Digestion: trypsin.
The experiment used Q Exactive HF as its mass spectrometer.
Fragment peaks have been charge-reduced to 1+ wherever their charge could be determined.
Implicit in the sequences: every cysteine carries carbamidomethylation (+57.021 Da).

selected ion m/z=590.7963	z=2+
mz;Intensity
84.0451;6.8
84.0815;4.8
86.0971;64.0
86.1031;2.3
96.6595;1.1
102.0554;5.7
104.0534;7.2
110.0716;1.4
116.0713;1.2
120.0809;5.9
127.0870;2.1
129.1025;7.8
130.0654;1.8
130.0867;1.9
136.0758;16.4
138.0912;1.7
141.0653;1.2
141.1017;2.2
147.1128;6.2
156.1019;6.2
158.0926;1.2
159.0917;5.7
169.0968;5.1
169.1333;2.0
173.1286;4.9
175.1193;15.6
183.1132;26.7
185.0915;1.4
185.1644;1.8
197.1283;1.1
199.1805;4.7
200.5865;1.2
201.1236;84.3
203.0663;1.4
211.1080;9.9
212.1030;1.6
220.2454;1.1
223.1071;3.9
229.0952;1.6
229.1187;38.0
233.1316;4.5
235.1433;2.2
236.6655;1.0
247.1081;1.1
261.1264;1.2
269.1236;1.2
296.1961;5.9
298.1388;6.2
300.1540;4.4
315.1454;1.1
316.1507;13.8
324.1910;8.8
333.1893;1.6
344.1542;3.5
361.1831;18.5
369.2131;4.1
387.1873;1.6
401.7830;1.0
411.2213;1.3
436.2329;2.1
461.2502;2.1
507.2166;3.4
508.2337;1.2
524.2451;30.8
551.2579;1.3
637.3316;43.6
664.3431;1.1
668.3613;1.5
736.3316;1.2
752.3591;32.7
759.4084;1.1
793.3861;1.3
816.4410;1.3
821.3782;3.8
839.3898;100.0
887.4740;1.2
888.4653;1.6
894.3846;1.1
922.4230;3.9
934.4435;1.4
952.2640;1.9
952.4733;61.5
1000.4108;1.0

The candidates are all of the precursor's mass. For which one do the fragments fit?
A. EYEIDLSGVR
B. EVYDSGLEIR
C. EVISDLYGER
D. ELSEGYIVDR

C, sequence EVISDLYGER. Looking at matched b and y ions, we get 2 for A, 4 for B, 8 for C and 2 for D.

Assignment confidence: confident
Interpreted peaks: 84.0451 -> Imm-E-H2O; 86.0971 -> Imm-L/I; 102.0554 -> a1; 136.0758 -> Imm-Y; 158.0926 -> y1-NH3; 175.1193 -> y1; 201.1236 -> a2; 203.0663 -> internal SD; 211.1080 -> b2-H2O; 229.1187 -> b2; 298.1388 -> internal ISD-H2O; 316.1507 -> internal ISD; 324.1910 -> b3-H2O; 344.1542 -> y3-NH3; 361.1831 -> y3; 411.2213 -> b4-H2O; 507.2166 -> y4-NH3; 524.2451 -> y4; 637.3316 -> y5; 752.3591 -> y6; 821.3782 -> y7-H2O; 839.3898 -> y7; 952.4733 -> y8